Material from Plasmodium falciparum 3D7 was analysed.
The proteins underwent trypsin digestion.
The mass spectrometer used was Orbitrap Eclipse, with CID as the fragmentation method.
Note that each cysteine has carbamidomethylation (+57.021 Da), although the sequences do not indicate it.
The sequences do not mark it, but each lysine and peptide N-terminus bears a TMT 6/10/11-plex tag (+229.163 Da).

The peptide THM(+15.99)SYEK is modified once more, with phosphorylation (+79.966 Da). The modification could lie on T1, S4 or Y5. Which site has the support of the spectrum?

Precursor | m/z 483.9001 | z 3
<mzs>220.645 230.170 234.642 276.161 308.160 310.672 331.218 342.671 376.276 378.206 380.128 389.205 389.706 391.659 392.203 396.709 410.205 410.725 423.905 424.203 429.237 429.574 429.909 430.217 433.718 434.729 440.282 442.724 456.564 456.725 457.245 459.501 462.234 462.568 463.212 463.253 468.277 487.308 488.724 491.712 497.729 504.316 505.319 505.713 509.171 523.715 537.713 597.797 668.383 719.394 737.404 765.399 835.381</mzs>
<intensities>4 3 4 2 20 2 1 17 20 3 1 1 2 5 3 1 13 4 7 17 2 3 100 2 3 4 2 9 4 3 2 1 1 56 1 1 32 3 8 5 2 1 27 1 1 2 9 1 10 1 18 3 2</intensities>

Modification at S4 explains b4^2 at 391.659 and y3 at 668.383; modification at Y5 does not. b3^2 at 308.160, b2 at 468.277 and y5^2 at 491.712 can be matched with the modification on S4, but not with it on T1. The peptide is THM(+15.99)S(+79.97)YEK; the site is S4.

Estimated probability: 99%
Peak assignments: y1 at 376.276, y2 at 505.319, y3 at 668.383, y4 at 835.381, y5^2 at 491.712, b1 at 331.218, b2 at 468.277, b2^2 at 234.642, b3^2 at 308.160, b4^2 at 391.659, b6^2 at 537.713, y2-18 at 487.308, y4-98 at 737.404, y5-98^2 at 442.724, b4-98^2 at 342.671, b5-98^2 at 424.203, b6-98^2 at 488.724, a2 at 440.282, precursor-64^3 at 462.568, tag ion at 230.170